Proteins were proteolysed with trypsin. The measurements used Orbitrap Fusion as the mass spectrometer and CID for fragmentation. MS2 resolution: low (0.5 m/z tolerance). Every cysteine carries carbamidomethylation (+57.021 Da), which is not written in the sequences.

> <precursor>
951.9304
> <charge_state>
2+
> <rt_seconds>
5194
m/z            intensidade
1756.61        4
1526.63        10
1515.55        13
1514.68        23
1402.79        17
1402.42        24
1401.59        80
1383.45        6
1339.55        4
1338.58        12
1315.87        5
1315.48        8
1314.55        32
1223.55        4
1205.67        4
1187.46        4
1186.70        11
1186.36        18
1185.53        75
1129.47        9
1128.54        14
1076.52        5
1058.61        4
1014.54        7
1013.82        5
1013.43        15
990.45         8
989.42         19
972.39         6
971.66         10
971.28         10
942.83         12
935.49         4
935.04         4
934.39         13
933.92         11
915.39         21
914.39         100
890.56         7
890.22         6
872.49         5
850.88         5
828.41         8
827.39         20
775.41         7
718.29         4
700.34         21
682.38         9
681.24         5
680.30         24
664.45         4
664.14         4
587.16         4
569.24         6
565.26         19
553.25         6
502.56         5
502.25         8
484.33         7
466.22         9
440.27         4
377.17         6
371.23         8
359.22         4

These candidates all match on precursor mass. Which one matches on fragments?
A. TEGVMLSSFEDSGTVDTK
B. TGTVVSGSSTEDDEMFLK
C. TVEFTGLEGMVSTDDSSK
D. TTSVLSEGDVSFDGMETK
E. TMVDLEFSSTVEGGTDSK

Answer: D
Matched ions (b and y): 3 for A, 3 for B, 2 for C, 22 for D and 2 for E.

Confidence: confident
Assignments: y3+ (377.17), y5+ (565.26), y6+ (680.30), y7+ (827.39), y8+ (914.39), y9+ (1013.43), y10+ (1128.54), y11+ (1185.53), y12+ (1314.55), y13+ (1401.59), y14+ (1514.68), y16++ (850.88), b5+ (502.25), b7+ (718.29), b8+ (775.41), b9+ (890.56), b10+ (989.42), b11+ (1076.52), b12+ (1223.55), b13+ (1338.58), b15+ (1526.63), y3-H2O+ (359.22), b4-H2O+ (371.23), b5-H2O+ (484.33), b7-H2O+ (700.34), b9-H2O+ (872.49), b11-H2O+ (1058.61), b12-H2O+ (1205.67), precursor-H2O++ (942.83), y6+ isotope (681.24), y7+ isotope (828.41), y8+ isotope (915.39), b10+ isotope (990.45), y10+ isotope (1129.47), y11+ isotope (1186.36), y12+ isotope (1315.48), b13+ isotope (1339.55), y13+ isotope (1402.42), y14+ isotope (1515.55)